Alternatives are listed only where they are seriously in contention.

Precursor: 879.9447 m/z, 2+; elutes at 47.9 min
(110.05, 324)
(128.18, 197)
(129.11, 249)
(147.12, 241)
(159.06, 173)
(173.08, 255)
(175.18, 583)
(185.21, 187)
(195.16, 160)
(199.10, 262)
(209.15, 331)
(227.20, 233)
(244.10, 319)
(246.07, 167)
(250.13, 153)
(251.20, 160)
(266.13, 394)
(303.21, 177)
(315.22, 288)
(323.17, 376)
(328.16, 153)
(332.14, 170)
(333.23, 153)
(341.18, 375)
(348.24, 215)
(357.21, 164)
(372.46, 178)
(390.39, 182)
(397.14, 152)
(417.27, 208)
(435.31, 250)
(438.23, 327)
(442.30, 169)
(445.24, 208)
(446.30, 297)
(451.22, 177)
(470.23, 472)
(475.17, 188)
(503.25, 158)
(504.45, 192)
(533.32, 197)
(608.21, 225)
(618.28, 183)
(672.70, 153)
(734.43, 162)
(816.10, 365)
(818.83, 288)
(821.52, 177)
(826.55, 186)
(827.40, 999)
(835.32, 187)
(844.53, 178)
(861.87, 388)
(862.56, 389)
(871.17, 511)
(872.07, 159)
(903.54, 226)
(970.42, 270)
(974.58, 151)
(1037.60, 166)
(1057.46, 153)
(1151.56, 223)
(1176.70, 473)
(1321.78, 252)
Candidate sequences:
  AGHGN(+0.98)GIAGSDIKEIYR | 98%
Modified residues: deamidation on N5
Formula: C75H119N23O26
Cleavages seen: 9 of 16
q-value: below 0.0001
Source protein: Putative helicase (SPN3US_0073, G5DEG6)
Explained peaks:
175.18 y1
451.22 y3
821.52 y6
1151.56 y10
1321.78 y12
816.10 y15++
844.53 y16++
129.11 b2
266.13 b3
323.17 b4
438.23 b5
608.21 b7
871.17 p-H2O++
110.05 imm H

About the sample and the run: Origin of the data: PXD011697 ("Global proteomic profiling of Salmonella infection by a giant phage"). Organism of origin: Salmonella phage SPN3US. Sample conditions: material: cells; medium: M9CA medium with glucose. Enzyme: trypsin. These spectra were measured on Orbitrap Fusion Lumos. Fragment tolerance: 0.5 m/z.